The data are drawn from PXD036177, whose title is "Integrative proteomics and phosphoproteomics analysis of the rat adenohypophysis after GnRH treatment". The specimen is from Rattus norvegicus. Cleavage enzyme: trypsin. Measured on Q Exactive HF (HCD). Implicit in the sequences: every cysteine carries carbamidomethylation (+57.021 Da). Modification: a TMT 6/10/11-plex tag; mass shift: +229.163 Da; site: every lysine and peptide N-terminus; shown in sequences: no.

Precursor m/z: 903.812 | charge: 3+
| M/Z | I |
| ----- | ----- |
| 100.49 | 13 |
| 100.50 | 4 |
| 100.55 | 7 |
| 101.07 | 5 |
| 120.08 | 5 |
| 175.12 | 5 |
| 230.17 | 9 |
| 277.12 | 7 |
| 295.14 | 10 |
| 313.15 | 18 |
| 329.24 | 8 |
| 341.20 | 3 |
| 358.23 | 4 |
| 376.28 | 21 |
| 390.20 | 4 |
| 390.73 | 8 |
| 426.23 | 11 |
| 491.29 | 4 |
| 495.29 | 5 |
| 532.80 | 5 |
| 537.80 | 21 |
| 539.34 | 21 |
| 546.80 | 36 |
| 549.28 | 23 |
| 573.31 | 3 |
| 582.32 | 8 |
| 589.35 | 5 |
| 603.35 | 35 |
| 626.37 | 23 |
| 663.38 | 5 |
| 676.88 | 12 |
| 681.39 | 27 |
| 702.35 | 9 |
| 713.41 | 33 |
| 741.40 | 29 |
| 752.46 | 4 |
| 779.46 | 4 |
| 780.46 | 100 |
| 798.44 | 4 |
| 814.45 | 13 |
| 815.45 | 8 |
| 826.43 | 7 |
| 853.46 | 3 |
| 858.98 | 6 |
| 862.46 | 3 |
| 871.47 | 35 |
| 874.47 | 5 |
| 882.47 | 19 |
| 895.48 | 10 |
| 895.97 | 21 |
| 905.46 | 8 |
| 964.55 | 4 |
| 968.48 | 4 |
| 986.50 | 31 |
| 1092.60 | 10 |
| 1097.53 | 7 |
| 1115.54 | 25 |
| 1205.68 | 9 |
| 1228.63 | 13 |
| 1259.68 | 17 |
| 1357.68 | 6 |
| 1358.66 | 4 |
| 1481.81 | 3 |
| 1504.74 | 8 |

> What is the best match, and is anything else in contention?
#1 QHSVVPSQIFELEDGTSSYK: 0.99

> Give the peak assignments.
780.46: b5
546.80: b8(2+)
603.35: b9(2+)
871.47: y6
713.41: y4
986.50: y7
741.40: b11(2+)
681.39: b4
1115.54: y8
626.37: y3
376.28: y1
537.80: b8-H2O(2+)
539.34: y2
313.15: int PSQ
814.45: y5
1228.63: y9
676.88: b10(2+)
426.23: int PSQI
1092.60: b8
295.14: int PSQ-H2O
1205.68: b9
230.17: intact tag
702.35: int PSQIFE
1504.74: y11
390.73: b5(2+)
582.32: b3
277.12: int FE
1097.53: y8-H2O
1357.68: y10
101.07: imm. Q
495.29: b2
663.38: b4-H2O
120.08: imm. F
968.48: y7-H2O
752.46: a5
358.23: b1
853.46: y6-H2O
862.46: b13(2+)
1481.81: b11
573.31: int PSQIF
341.20: b4(2+)